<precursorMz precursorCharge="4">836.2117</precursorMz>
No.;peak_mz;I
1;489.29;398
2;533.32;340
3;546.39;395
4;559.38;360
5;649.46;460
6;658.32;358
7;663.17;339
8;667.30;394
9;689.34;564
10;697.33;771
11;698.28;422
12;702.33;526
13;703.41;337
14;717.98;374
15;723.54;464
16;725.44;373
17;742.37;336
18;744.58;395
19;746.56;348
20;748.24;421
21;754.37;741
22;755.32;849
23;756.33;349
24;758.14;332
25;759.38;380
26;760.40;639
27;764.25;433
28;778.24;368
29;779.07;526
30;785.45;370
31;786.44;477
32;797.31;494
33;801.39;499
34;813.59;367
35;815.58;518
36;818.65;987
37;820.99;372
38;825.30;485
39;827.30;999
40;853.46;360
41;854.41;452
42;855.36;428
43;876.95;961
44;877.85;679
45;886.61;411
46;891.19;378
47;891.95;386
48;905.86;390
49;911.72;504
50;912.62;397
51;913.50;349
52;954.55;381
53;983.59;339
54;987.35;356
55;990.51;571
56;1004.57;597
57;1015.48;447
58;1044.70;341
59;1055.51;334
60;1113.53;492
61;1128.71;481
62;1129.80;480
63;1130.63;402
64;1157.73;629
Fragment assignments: 658.32 [y6], 759.38 [y7], 1044.70 [y10], 1157.73 [y11], 886.61 [y17^2+], 1128.71 [y22^2+], 702.33 [b7], 815.58 [b8]
Likeliest peptide: AM[Oxidation]LADIAILTGGQVISEEVGLSLDAVTLDLLGK
Estimated confidence: fairly confident, 90%
Also possible: none found
Modified residues: oxidation on M2
Molecular formula: C147H253N35O50S
Calculated mass: 3340.8051 Da
Mass error: +3.8 ppm
Taxon: Cutibacterium granulosum
Measured neutral mass: 3340.818 Da
Residues whose order the peaks leave open: A1-A7, L9-G11, G12-S16, E17-S22, D24-V26, L28-K33

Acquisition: Taxonomy: Cutibacterium granulosum DSM 20700. Peptides were produced with trypsin as the protease. Fragment spectra were generated by CID and measured on Orbitrap Fusion Lumos. Low-resolution MS/MS; allow 0.5 m/z on fragment masses.